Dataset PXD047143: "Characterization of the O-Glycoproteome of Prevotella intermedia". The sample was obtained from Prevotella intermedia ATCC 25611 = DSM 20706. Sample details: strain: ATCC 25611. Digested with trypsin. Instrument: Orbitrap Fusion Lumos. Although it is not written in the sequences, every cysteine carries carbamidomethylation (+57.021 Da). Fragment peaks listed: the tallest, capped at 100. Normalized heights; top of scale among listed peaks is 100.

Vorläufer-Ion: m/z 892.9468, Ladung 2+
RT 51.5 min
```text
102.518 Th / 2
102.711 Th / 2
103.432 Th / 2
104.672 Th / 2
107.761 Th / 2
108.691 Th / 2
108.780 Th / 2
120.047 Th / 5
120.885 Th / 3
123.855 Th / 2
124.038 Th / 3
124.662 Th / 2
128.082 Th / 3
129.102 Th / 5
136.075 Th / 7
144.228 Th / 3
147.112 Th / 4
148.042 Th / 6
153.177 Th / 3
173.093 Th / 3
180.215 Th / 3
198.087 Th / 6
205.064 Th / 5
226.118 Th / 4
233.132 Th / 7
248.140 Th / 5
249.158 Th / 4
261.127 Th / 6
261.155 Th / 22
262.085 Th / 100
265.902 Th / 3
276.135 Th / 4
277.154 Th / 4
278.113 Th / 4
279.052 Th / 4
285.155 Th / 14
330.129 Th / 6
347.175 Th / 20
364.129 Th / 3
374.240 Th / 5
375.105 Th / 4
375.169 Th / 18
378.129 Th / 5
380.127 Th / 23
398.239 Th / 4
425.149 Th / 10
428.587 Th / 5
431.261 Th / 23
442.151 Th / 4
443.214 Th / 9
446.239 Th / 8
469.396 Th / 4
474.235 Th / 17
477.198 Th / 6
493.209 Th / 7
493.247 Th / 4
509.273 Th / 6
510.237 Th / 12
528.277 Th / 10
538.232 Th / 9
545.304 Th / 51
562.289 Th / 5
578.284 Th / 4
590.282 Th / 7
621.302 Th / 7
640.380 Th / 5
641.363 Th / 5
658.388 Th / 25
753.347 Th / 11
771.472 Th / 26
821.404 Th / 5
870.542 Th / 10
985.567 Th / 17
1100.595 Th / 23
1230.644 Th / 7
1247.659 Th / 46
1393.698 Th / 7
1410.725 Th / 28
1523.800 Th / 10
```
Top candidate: GGM[Oxidation]LYFDDVLINGLNK [high, 99%]
Modifications: oxidation on M3
Formula: C80H125N19O25S
Calculated mass: 1783.8815 Da
Mass error: -1.4 ppm
Bond coverage: 13 of 15
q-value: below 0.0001
Residues the ladder does not order: G1-M3
Ions assigned: {"129.10": "y1-H2O", "136.08": "Imm-Y", "147.11": "y1", "198.09": "b3-CH4SO", "205.06": "internal GM[Oxidation]", "233.13": "internal M[Oxidation]L-CO", "249.16": "internal LY-CO", "261.13": "internal M[Oxidation]L", "261.16": "y2", "262.09": "b3", "277.15": "internal LY", "285.16": "internal ING", "330.13": "internal DDV", "347.18": "a4", "374.24": "y3", "375.17": "b4", "378.13": "internal FDD", "398.24": "internal LING", "431.26": "y4", "443.21": "internal DDVL", "474.24": "b5-CH4SO", "477.20": "internal FDDV", "510.24": "a5", "528.28": "y5-NH3", "538.23": "b5", "545.30": "y5", "621.30": "b6-CH4SO", "641.36": "y6-NH3", "658.39": "y6", "771.47": "y7", "870.54": "y8", "985.57": "y9", "1100.60": "y10", "1230.64": "y11-NH3", "1247.66": "y11", "1393.70": "y12-NH3", "1410.73": "y12", "1523.80": "y13"}